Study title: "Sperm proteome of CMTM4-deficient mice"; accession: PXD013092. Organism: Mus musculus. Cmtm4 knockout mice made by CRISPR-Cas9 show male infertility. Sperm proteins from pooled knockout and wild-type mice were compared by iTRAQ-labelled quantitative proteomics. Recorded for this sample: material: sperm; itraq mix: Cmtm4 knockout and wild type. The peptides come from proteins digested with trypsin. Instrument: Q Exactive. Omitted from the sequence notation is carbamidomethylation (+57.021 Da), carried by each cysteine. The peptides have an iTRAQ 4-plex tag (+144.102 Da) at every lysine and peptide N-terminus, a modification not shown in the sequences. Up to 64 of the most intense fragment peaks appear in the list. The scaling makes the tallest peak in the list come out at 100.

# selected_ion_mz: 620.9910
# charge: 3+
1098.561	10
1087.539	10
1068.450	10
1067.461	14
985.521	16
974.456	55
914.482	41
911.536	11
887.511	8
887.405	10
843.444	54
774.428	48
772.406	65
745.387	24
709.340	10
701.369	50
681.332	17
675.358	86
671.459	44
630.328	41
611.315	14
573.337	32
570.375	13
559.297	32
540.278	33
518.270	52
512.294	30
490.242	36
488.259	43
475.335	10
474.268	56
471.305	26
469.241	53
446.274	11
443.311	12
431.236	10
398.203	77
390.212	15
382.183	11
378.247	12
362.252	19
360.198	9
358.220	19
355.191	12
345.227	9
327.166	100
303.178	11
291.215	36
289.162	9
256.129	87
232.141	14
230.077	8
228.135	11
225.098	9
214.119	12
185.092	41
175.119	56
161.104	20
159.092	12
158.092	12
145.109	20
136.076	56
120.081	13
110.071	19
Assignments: {"y1": 175.119, "y4": 512.294, "y5": 675.358, "y6": 774.428, "y7": 887.511, "b1": 232.141, "b2": 345.227, "b3": 474.268, "b4": 573.337, "b6": 745.387, "b8": 974.456, "b9": 1087.539, "y1-NH3": 158.092, "y3-NH3": 382.183, "y9-H2O": 1098.561, "a3": 446.274, "immonium H": 110.071, "immonium Y": 136.076, "intact tag": 145.109}
Top hit: SLEVGDNDLVYISHR
Certainty: 0.99
Molecular formula: C78[13C]3H129N22[15N]O27
Error: +0.7 ppm
Precursor neutral mass: 1859.951 Da
Order not shown by the fragments: G5-D6, N7-D8, I12-H14